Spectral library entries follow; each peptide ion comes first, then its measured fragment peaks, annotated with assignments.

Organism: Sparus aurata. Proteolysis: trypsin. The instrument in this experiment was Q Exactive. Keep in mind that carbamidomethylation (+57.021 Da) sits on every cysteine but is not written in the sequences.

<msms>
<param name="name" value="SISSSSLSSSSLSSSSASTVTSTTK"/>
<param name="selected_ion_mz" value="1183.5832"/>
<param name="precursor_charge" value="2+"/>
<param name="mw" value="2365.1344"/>
<mass_to_charge>173.127 175.117 196.449 201.121 204.086 211.055 280.548 282.891 340.893 408.185 418.787 426.194 436.237 442.026 444.206 462.216 469.722 495.219 513.226 531.239 537.285 549.246 578.223 626.313 630.741 663.281 737.398 757.708 785.779 785.839 824.429 974.433 999.478 1069.528 1156.564 1243.593 1270.208 1303.564 1303.706 1356.668 1443.707 1530.732 1617.774 1704.795 1768.020</mass_to_charge>
<ab>314 333 521 411 396 253 230 641 239 223 246 318 450 641 266 262 260 479 409 569 893 293 310 314 292 343 381 283 375 380 421 313 427 358 559 1000 282 532 396 302 502 381 631 923 465</ab>
<label>"a2" "" "" "b2" "" "" "" "" "" "" "" "" "y4" "" "b5-H2O" "b5" "" "" "" "b6-H2O" "y5" "b6" "" "" "" "" "y7" "" "" "" "y8" "" "" "y11" "y12" "y13" "" "" "" "y14" "y15" "y16" "y17" "y18" ""</label>
</msms>
Match confidence: probable